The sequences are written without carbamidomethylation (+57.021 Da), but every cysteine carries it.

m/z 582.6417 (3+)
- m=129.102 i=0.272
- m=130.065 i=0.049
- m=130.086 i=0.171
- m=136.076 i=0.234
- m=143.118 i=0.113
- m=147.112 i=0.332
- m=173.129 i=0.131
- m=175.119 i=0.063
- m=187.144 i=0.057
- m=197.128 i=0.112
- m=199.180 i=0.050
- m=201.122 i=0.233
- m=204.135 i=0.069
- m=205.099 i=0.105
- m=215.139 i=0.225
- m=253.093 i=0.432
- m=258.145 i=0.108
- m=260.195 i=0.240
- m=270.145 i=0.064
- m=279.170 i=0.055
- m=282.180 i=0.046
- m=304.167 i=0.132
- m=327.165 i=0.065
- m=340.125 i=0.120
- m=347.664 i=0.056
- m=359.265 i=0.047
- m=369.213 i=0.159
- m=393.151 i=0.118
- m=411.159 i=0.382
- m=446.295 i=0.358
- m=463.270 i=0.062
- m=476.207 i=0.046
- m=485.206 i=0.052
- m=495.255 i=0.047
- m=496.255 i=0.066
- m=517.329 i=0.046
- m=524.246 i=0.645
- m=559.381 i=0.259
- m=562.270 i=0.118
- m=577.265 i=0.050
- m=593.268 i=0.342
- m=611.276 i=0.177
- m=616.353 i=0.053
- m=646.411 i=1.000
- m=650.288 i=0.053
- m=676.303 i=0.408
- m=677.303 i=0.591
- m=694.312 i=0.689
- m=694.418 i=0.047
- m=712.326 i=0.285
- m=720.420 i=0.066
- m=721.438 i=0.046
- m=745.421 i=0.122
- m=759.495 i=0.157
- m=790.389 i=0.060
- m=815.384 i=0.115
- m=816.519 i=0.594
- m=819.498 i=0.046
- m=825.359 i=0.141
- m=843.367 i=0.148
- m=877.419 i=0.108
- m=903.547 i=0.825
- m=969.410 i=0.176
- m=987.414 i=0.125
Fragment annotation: y1 +K (147.112) | y2 +I (260.195) | y3 +V (359.265) | y4 +S (446.295) | y5 +I (559.381) | y6 +S (646.411) | y7 +L (759.495) | y8 +G (816.519) | y9 +S (903.547) | b2 +DH (253.093) | b3 +S (340.125) | b4 +A (411.159) | b5 +L (524.246) | b6 +S (611.276) | b7 +T (712.326) | b8 +M (843.367) | b10 +SG (987.414) | y1-H2O (129.102) | y1-NH3 (130.086) | y4-NH3++ (215.139) | b4-H2O (393.151) | b6-H2O (593.268) | b7-H2O (694.312) | b7-H2O++ (347.664) | b8-H2O (825.359) | b10-H2O (969.410) | b10-H2O++ (485.206) | int LS-CO (173.129) | int LS (201.122) | int SGL (258.145)
First choice: DHSALSTMSGLSISVIK [secure]
Chemical formula: C74H128N20O26S
Theoretical neutral mass: 1744.9029 Da
Precursor mass error: +0.2 ppm
Matched intensity: 72%
Organism: Homo sapiens
Neutral mass: 1744.903 Da
Stretches of unproven order: D1-H2

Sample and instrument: The sample was prepared from Homo sapiens. Recorded for this sample: strain: K562; treatment: none (nuclear proteome); extract: nuclear extract, FASP digest; method: label-free, SAX fractionation; fraction: SAX pH 8. The proteins had been digested by trypsin. Fragmentation technique: HCD.